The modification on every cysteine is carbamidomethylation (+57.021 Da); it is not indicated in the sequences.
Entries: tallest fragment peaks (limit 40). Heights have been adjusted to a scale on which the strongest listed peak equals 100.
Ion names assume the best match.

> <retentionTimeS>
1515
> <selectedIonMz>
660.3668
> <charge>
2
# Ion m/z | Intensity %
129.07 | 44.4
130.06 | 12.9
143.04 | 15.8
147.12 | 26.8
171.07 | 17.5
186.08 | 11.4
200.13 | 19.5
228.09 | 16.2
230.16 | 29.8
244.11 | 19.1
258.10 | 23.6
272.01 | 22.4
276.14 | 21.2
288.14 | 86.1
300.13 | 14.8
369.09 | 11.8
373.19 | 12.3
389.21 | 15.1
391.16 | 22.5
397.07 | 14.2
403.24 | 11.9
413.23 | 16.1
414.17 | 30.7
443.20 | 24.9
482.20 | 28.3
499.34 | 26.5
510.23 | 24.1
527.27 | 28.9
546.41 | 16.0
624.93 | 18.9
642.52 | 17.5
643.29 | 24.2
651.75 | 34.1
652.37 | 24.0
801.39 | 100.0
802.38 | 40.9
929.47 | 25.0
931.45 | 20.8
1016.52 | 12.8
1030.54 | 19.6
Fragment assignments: y1 = 147.12 | y2 = 276.14 | y3 = 389.21 | y7 = 801.39 | y8 = 929.47 | y9 = 1030.54 | y11 2+ = 624.93 | b4 = 391.16 | b9 = 931.45 | y1-H2O = 129.07 | y2-H2O = 258.10 | b3-H2O = 272.01 | b4-H2O = 373.19 | a10 = 1016.52 | precursor-H2O 2+ = 651.75 | y7 M+1 = 802.38
Top hit: ASMTKPTTIIEK (prob. 99%)
Modifications: none
Chemical formula: C57H102N14O19S
Intensity explained: 46%
Protein: Fatty acid-binding protein, heart (FABP3, P05413)
Location: 34-45
Species: Homo sapiens
Peptide ends: one end was not made by the enzyme
Order not fixed by the main ion series: S2-M3, P6-I9

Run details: Taxon: Homo sapiens. Cryosections lysed in SDS buffer with sonication, reduced (TCEP), alkylated (IAA), S-Trap trypsin digestion; nano-LC C18 120 min gradient, DIA acquisition on Orbitrap with iRT standards; MaxQuant library-based LFQ. Sample conditions: material: skeletal muscle biopsy; clinical group: healthy (no neuromuscular disorder); extract: whole tissue protein lysate, tryptic digest. Enzymatic digestion was performed using trypsin. Run on Orbitrap Fusion Lumos, fragmented with HCD. The fragment scans are low resolution (about ±0.5 m/z).